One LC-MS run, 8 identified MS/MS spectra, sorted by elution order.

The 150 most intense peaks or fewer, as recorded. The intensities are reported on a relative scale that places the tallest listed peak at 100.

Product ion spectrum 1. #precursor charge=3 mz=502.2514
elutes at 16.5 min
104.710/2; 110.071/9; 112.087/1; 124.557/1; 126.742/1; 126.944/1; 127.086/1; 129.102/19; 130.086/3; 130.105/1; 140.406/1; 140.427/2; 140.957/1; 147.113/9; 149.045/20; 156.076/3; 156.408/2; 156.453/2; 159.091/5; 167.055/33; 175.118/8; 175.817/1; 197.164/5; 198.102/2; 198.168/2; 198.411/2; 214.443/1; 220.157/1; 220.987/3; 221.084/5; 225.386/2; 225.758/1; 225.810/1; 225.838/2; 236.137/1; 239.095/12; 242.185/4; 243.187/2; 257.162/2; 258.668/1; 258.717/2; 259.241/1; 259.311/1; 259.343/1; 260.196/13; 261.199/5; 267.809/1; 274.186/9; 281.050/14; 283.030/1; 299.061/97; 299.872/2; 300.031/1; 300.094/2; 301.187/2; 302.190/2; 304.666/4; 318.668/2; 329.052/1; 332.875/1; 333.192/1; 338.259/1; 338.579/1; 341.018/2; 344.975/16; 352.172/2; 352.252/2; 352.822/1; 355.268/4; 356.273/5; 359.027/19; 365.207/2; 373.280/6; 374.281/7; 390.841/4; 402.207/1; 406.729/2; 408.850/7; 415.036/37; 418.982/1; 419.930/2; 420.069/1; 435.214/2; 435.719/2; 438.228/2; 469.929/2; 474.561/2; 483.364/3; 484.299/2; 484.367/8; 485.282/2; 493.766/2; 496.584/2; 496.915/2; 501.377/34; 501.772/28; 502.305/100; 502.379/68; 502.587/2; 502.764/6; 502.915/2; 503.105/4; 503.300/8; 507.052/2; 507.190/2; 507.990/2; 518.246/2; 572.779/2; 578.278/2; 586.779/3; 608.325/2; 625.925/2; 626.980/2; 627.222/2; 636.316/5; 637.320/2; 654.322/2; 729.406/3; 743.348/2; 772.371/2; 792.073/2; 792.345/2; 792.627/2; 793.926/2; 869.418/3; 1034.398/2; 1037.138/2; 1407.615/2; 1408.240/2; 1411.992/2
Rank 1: TRGSPHPTSNHWK
Conf.: 90%
Competing matches: none close
Error: -0.5 ppm
Backbone bonds with an ion: 6 of 12
Peak identities:
129.102,y1-H2O
147.113,y1
110.071,imm H
636.316,b6
159.091,imm W
130.086,y1-NH3
586.779,b11^2+
869.418,y7
435.214,y7^2+
608.325,a6
637.320,b6 M+1
518.246,b10^2+
772.371,y6
435.719,y7^2+ M+1
318.668,b6^2+
402.207,b4
130.105,y1-H2O M+1
112.087,imm R-NH3
333.192,y2

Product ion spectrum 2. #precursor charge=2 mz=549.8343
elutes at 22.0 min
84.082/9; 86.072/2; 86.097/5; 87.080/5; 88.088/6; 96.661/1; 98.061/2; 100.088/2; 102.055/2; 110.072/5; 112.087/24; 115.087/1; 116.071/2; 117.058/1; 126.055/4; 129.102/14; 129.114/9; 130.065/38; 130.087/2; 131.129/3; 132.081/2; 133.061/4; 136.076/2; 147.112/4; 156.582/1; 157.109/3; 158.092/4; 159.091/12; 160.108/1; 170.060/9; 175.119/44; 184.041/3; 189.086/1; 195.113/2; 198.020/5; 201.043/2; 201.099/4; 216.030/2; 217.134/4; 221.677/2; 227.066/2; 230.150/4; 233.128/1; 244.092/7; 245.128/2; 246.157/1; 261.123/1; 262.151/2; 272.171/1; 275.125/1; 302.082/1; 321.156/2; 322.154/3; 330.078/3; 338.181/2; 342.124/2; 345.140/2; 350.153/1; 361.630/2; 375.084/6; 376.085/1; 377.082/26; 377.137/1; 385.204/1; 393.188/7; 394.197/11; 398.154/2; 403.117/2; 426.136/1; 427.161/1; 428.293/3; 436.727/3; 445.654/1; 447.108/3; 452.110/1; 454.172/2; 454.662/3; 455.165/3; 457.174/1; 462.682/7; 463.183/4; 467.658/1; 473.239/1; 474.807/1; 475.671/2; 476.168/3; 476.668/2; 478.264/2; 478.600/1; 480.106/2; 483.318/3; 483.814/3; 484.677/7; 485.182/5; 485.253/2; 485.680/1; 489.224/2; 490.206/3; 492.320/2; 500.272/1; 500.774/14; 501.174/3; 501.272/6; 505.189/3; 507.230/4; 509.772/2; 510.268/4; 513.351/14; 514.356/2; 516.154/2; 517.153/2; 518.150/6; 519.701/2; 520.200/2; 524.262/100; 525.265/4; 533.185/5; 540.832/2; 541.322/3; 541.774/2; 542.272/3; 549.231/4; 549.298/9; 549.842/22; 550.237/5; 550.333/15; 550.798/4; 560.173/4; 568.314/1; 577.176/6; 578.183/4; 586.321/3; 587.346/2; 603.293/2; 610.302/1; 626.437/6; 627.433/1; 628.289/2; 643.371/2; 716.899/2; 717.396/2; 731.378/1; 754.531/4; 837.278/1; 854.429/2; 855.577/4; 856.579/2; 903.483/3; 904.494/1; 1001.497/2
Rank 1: DQTKIPIKR
Conf.: 99%
Competing matches: none close
Error: -1.5 ppm
Backbone bonds with an ion: 6 of 8
Peak identities:
175.119,y1
112.087,imm R-NH3
513.351,y4
84.082,imm K-NH3
129.114,imm R
244.092,b2
626.437,y5
86.097,imm L/I
754.531,y6
855.577,y7
158.092,y1-NH3
157.109,y1-H2O
483.318,y8-H2O^2+
586.321,b5
541.322,precursor-NH3^2+
428.293,y7^2+
483.814,y8-NH3^2+
345.140,b3
514.356,y4 M+1
492.320,y8^2+
856.579,y7 M+1
227.066,b2-NH3
540.832,precursor-H2O^2+
568.314,b5-H2O
473.239,b4

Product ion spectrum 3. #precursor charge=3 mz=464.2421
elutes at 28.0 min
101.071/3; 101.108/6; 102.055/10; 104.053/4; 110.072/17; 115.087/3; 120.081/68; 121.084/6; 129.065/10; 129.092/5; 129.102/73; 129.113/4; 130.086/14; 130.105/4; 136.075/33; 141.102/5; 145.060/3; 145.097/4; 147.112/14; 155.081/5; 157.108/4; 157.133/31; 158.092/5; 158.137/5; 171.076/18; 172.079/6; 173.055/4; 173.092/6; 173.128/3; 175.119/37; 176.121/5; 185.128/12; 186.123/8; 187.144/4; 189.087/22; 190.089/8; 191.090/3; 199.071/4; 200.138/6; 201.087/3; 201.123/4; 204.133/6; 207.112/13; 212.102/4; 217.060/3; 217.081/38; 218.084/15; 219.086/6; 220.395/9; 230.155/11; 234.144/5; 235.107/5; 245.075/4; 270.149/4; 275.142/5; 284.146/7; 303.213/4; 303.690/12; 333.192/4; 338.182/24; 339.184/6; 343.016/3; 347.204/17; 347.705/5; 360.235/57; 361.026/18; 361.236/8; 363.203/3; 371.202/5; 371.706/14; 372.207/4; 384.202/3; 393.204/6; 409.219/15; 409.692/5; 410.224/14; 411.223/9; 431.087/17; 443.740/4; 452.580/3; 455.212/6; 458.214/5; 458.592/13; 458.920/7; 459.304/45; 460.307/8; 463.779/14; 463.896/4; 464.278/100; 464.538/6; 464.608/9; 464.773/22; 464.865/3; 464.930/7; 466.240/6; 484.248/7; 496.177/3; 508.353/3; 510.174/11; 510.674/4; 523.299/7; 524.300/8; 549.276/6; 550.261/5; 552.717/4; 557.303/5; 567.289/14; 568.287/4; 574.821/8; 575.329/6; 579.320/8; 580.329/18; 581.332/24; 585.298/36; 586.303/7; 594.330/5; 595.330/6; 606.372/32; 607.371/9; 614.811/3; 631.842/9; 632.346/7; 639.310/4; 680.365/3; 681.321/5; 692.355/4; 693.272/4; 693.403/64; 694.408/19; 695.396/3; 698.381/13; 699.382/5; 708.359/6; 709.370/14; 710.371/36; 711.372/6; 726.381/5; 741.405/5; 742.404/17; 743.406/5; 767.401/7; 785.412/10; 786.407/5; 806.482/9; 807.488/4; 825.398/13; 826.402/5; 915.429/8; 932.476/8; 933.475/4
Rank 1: IAKYPHVEDYR
Conf.: 90%
Competing matches: none close
Error: +0.3 ppm
Backbone bonds with an ion: 7 of 10
Peak identities:
175.119,y1
136.075,imm Y
157.133,a2
338.182,y2
110.072,imm H
185.128,b2
102.055,imm E
915.429,y7
339.184,y2 M+1
101.108,imm K
158.092,y1-NH3
409.692,y6^2+
158.137,a2 M+1
681.321,y5
458.214,y7^2+
176.121,y1 M+1
639.310,y10^2+
129.113,imm R
157.108,y1-H2O

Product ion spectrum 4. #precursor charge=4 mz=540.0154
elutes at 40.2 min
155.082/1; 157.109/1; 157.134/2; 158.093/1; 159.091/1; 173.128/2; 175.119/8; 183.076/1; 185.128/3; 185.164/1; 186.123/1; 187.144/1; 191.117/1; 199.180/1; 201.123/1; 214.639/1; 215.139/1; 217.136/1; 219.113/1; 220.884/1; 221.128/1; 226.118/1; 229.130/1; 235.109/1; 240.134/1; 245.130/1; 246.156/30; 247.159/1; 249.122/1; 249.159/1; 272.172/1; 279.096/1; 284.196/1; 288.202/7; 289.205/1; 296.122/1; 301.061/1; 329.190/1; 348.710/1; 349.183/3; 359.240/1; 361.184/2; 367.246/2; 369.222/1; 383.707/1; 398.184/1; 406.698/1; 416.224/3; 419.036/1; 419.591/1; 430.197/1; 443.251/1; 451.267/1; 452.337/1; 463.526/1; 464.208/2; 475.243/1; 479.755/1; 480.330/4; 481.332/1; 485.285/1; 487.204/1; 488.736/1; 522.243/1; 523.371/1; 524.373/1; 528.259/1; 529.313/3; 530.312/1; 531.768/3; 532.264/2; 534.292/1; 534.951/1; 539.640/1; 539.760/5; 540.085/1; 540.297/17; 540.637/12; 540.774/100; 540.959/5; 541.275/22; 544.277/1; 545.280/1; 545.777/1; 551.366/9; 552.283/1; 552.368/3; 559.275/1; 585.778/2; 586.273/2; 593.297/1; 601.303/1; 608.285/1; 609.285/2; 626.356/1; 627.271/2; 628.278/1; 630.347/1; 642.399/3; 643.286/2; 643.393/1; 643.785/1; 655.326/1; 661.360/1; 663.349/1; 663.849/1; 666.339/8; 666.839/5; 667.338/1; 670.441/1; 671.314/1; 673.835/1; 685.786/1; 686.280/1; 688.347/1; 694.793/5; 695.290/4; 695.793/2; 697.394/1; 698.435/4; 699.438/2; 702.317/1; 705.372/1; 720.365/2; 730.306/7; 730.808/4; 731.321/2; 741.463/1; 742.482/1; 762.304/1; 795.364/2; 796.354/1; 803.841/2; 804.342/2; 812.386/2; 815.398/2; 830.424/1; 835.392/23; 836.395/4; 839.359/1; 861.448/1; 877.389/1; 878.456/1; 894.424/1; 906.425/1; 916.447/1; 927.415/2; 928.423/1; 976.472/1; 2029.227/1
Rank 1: RPLLAFACDDKDGKYDSSR
Conf.: 99%
Competing matches: none close
Error: +0.2 ppm
Backbone bonds with an ion: 14 of 18
Peak identities:
551.366,b5
175.119,y1
730.306,y13^2+
694.793,y12^2+
698.435,b6
730.808,y13^2+ M+1
695.290,y12^2+ M+1
480.330,b4
552.368,b5 M+1
349.183,y3
464.208,y4
627.271,y5
795.364,y7-NH3
367.246,b3
699.438,b6 M+1
803.841,y14^2+
585.778,y10^2+
812.386,y7
643.286,y11^2+
927.415,y8
695.793,y12^2+ M+2
804.342,y14^2+ M+1
523.371,a5
406.698,y7^2+
528.259,y9^2+
670.441,a6
628.278,y5 M+1
839.359,y15^2+
157.109,y1-H2O
158.093,y1-NH3
524.373,a5 M+1
928.423,y8 M+1
643.785,y11^2+ M+1
481.332,b4 M+1
487.204,y13^3+
398.184,y7-NH3^2+
463.526,y12^3+
452.337,a4
685.786,y12-H2O^2+
686.280,y12-NH3^2+

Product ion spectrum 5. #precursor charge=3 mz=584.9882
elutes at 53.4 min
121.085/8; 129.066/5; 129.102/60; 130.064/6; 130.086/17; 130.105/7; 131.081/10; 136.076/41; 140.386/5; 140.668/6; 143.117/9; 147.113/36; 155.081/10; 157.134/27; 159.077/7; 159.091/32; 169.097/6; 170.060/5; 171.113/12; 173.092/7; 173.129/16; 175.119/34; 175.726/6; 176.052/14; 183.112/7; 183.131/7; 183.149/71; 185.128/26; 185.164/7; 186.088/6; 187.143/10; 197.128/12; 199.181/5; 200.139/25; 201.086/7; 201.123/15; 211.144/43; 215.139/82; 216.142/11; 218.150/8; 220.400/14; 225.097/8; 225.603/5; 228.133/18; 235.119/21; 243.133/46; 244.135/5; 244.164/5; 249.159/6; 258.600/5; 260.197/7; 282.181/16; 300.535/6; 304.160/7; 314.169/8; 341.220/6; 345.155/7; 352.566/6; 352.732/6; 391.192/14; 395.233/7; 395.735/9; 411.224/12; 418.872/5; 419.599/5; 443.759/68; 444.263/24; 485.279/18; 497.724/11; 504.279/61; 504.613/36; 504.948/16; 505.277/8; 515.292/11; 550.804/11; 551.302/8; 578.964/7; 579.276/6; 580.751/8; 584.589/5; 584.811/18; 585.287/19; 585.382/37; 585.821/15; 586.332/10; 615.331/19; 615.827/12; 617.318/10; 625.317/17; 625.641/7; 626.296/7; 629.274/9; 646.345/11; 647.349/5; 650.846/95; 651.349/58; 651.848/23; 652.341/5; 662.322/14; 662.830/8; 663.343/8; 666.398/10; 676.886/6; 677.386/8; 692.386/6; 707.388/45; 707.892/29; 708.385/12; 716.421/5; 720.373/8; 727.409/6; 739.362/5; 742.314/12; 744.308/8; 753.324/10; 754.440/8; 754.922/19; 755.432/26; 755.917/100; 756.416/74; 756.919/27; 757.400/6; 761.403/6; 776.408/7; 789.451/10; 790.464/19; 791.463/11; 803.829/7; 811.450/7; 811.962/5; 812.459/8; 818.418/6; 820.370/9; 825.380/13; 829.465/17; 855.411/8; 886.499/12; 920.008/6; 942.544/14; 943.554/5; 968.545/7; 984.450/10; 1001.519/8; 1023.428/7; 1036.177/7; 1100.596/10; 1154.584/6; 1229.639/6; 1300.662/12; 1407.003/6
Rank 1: LEPLAEVDLRPQSSAK
Conf.: 99%
Competing matches: none close
Error: +0.6 ppm
Backbone bonds with an ion: 10 of 15
Peak identities:
755.917,y14^2+
650.846,y12^2+
215.139,a2
756.416,y14^2+ M+1
443.759,y8^2+
504.279,y14^3+
129.102,y1-H2O
651.349,y12^2+ M+1
243.133,b2
707.388,y13^2+
504.613,y14^3+ M+1
147.113,y1
707.892,y13^2+ M+1
756.919,y14^2+ M+2
200.139,y2-H2O
444.263,y8^2+ M+1
651.848,y12^2+ M+2
615.331,y11^2+
625.317,internal PLAEVD
130.086,y1-NH3
282.181,internal PLA
504.948,y14^3+ M+2
201.123,y2-NH3
1300.662,y12
886.499,y8
615.827,y11^2+ M+1
411.224,internal EPLA
216.142,a2 M+1
550.804,y10^2+
1100.596,y10
617.318,y6
551.302,y10^2+ M+1
314.169,internal LAE
218.150,y2
1001.519,y9
130.105,y1-H2O M+1
1229.639,y11
244.135,b2 M+1

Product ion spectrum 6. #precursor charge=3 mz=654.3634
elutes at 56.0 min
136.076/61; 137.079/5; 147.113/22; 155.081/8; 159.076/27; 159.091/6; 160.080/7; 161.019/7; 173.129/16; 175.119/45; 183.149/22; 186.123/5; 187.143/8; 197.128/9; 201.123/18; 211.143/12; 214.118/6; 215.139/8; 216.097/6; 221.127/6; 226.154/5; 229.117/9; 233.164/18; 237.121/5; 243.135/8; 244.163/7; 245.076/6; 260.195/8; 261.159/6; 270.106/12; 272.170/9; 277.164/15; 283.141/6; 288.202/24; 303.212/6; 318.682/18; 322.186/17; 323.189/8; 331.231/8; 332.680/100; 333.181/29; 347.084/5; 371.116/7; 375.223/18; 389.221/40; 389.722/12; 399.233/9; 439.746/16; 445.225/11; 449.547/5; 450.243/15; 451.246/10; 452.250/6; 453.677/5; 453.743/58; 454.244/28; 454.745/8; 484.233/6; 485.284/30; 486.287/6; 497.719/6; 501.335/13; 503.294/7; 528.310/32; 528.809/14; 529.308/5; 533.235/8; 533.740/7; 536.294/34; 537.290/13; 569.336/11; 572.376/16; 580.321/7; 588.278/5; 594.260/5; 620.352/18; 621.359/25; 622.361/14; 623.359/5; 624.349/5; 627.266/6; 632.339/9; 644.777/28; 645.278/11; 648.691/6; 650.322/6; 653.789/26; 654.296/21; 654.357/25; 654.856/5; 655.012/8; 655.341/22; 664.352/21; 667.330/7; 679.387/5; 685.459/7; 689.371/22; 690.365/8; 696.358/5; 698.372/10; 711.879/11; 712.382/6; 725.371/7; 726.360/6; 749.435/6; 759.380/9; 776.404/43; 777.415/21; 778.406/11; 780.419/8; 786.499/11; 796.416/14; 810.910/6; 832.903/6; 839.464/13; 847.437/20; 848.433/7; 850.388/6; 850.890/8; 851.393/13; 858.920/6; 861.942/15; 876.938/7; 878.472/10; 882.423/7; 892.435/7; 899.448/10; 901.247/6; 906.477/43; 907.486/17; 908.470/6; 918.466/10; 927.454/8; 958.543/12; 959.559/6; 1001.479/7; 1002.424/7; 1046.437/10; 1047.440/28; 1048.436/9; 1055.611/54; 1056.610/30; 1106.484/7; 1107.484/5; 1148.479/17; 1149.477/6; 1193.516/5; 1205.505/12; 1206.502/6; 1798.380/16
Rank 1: RLEHQLEPGDTLAGLALK
Conf.: 99%
Competing matches: none close
Error: -3.0 ppm
Backbone bonds with an ion: 14 of 17
Peak identities:
332.680,b5^2+
453.743,b7^2+
1055.611,y11
906.477,b7
389.221,b6^2+
536.294,b4
528.310,y11^2+
1056.610,y11 M+1
333.181,b5^2+ M+1
454.244,b7^2+ M+1
147.113,y1
664.352,b5
907.486,b7 M+1
572.376,y6
528.809,y11^2+ M+1
501.335,y5
389.722,b6^2+ M+1
958.543,y10
270.106,internal PGD
786.499,y8
445.225,b7-NH3^2+
399.233,b3
759.380,b14^2+
331.231,y3
260.195,y2
454.745,b7^2+ M+2
685.459,y7
648.691,precursor-NH3^3+
529.308,y11^2+ M+2

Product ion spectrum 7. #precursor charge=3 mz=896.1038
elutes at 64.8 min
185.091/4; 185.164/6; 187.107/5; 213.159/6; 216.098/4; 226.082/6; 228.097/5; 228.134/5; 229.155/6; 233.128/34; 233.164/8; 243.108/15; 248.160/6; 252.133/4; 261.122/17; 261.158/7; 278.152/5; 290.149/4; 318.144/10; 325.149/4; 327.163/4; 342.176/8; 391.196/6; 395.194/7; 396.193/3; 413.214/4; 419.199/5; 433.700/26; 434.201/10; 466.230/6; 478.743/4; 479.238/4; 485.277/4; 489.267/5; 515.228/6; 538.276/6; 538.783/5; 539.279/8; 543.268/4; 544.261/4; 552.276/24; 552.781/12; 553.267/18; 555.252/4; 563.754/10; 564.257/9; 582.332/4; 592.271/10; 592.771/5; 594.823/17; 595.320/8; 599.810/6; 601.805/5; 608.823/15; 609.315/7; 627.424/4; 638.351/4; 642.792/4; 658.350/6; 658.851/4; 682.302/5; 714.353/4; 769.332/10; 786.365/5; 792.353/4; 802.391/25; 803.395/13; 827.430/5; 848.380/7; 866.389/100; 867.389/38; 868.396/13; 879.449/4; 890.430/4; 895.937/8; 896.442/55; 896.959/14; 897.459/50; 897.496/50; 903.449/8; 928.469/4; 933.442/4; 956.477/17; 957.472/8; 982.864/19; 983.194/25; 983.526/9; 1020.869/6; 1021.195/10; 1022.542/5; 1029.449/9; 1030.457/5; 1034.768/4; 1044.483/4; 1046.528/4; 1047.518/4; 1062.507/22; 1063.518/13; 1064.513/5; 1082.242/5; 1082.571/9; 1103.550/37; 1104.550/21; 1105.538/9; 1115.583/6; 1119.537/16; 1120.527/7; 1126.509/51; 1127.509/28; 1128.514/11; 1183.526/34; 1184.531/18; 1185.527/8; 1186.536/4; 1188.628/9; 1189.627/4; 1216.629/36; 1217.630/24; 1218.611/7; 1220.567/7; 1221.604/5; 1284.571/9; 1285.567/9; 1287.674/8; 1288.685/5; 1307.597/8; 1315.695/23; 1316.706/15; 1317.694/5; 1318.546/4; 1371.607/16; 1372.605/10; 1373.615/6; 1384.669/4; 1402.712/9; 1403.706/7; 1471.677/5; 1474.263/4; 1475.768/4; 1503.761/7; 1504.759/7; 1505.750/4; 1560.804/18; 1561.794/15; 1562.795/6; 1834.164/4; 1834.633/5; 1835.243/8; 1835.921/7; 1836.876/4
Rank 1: GLGSNERLEFIVSTGPYPSESAM(+15.99)TK
Conf.: 98%
Competing matches: none close
Error: -2.2 ppm
Backbone bonds with an ion: 18 of 24
Peak identities:
866.389,y8
1126.509,y10
867.389,y8 M+1
1103.550,b10
1216.629,b11
233.128,internal PY-CO
1183.526,y11
1127.509,y10 M+1
433.700,y8^2+
802.391,y8-CH4SO
552.276,b10^2+
1217.630,b11 M+1
1315.695,b12
1062.507,y10-CH4SO
1104.550,b10 M+1
1560.804,b15
1184.531,y11 M+1
553.267,y5
956.477,b9
261.122,internal PY
1371.607,y13
608.823,b11^2+
1316.706,b12 M+1
1561.794,b15 M+1
803.395,y8-CH4SO M+1
868.396,y8 M+2
1063.518,y10-CH4SO M+1
552.781,b10^2+ M+1
1128.514,y10 M+2
318.144,internal GPY
769.332,y7
1372.605,y13 M+1
434.201,y8^2+ M+1
592.271,y11^2+
563.754,y10^2+
1029.449,y9
1402.712,b13
1285.567,y12 M+1
1284.571,y12
564.257,y10^2+ M+1
1188.628,a11
1185.527,y11 M+2
957.472,b9 M+1
233.164,internal FI-CO
1504.759,b14 M+1
261.158,internal FI
848.380,y8-H2O
1220.567,y12-CH4SO
1403.706,b13 M+1
1503.761,b14
395.194,y3
466.230,y4
1562.795,b15 M+2
515.228,y9^2+
658.350,b12^2+
248.160,y2
185.164,internal IV-CO
213.159,internal IV
1373.615,y13 M+2
599.810,b11-H2O^2+
187.107,internal VS
682.302,y6
489.267,y5-CH4SO
592.771,y11^2+ M+1
827.430,b8
228.134,b3
1064.513,y10-CH4SO M+2
1030.457,y9 M+1
478.743,b9^2+
1189.627,a11 M+1
642.792,y12^2+
543.268,b10-H2O^2+
890.430,precursor-NH3^3+
1186.536,y11 M+3
555.252,y10-NH3^2+
658.851,b12^2+ M+1
185.091,internal PS
714.353,b7
1505.750,b14 M+2

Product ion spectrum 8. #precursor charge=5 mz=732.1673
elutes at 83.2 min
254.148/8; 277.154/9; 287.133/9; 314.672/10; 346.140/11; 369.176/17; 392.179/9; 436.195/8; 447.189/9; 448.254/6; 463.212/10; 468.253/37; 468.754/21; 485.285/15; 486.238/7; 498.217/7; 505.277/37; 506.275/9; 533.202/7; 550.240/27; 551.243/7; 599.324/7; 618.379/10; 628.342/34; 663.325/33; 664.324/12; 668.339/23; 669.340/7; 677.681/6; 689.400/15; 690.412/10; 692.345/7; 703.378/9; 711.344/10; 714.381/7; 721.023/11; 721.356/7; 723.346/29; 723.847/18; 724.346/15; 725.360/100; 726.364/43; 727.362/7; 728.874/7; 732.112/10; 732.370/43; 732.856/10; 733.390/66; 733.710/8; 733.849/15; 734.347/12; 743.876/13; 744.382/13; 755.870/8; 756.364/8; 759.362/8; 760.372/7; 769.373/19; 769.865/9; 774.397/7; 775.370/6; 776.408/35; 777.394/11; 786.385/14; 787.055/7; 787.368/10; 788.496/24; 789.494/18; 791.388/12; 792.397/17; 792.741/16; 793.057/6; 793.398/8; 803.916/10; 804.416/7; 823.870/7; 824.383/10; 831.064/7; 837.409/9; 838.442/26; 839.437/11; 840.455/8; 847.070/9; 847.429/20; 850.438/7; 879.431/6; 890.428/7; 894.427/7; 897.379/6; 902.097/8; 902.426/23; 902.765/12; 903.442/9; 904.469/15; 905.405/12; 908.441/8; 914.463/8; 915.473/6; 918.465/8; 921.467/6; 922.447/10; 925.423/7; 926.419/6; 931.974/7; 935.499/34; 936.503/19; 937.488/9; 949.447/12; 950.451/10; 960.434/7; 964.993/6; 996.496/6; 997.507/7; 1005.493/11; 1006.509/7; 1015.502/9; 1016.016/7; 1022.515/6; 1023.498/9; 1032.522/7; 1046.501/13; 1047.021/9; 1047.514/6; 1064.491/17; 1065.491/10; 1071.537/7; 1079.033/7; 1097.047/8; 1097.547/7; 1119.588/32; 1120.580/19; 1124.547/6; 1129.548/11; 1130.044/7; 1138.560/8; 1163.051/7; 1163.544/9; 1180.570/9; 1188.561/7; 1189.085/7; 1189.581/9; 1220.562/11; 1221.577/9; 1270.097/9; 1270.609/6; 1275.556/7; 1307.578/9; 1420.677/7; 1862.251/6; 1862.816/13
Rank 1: VDMTTEEIDALVHREIISHNAYPSPLGYGGFPK
Conf.: 90%
Competing matches: none close
Error: +0.6 ppm
Backbone bonds with an ion: 12 of 32
Peak identities:
725.360,y7
726.364,y7 M+1
468.253,y9^2+
505.277,y5
935.499,y9
1119.588,y11
838.442,y8
668.339,y6
468.754,y9^2+ M+1
936.503,y9 M+1
792.397,b21^3+
1005.493,y10-NH3
346.140,b3
447.189,b4
1015.502,y19-NH3^2+
837.409,y16-H2O^2+
1138.560,b31^3+
918.465,y9-NH3
727.362,y7 M+2
894.427,y17-NH3^2+
669.340,y6 M+1
448.254,y4
1022.515,y10

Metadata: organism=Homo sapiens. The sample was digested using trypsin. Fragmentation by HCD; spectra measured on Q Exactive HF-X.